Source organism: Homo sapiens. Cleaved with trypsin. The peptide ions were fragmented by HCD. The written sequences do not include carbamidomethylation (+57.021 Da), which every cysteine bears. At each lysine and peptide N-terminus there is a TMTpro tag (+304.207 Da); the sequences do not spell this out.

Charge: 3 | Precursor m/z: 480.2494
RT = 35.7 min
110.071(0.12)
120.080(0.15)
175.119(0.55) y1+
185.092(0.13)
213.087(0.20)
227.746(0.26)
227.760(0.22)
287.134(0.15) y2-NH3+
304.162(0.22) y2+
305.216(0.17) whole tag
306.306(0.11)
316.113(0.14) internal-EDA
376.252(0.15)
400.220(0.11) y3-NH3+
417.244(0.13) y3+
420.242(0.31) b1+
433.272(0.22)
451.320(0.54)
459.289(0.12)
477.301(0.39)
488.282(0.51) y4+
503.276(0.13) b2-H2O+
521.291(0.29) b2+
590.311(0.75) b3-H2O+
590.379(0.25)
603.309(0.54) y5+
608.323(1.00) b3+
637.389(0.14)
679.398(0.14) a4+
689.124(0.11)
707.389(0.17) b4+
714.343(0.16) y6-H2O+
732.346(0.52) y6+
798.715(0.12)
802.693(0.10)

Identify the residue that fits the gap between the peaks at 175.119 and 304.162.
The gap comes to 129.043. The residue that fits is glutamate (E), residue mass 129.043.

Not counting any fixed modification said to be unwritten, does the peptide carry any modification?
None.

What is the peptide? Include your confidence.
DTSVEDALER (confident)